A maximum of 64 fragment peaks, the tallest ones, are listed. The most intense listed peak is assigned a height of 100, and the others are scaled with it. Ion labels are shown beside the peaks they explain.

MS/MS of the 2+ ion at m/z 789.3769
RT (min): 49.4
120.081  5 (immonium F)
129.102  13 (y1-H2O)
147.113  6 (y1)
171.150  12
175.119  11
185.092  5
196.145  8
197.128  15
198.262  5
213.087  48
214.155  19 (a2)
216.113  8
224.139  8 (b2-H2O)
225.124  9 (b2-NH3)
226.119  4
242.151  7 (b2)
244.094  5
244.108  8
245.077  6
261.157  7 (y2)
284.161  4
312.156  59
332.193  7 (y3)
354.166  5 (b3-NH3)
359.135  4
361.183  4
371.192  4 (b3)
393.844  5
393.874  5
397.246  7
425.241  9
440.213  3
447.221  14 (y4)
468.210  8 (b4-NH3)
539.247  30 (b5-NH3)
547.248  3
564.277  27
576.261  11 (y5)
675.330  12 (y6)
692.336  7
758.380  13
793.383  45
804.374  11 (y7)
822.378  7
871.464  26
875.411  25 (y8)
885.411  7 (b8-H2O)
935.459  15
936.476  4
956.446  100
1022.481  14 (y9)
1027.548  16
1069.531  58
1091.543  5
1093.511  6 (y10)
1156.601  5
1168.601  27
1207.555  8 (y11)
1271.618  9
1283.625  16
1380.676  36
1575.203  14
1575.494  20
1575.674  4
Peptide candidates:
1. QLENAFAEVEDANK | confident
PTMs: none
Theoretical neutral mass: 1576.7369 Da
Intensity explained: 26%
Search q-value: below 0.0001
Protein: Paramyosin (A0A3Q0KEE5)
Protein's organism: Schistosoma mansoni
Observed mass: 1576.739 Da
Order not fixed by the main ion series: Q1-L2
Looks chimeric with: VVPDVIYTQPYER [z=2] - 175.119 is y1, 564.277 is y4, 692.336 is y5, 793.383 is y6, 956.446 is y7, 1069.531 is y8, 1168.601 is y9, 1283.625 is y10, 1380.676 is y11

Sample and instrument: The sample analysed here came from Schistosoma mansoni. The study maps the proteins of the esophagus and gut of adult Schistosoma mansoni to find vaccine candidates targeted by protective immunity. Dissected esophageal fragments and male heads were compared by shotgun proteomics with the posterior third of the male body, used as a reference proteome for relative quantification. The sample: material: esophageal fragment; time: adult, 45 days after mouse infection. Proteins were subjected to digestion with trypsin.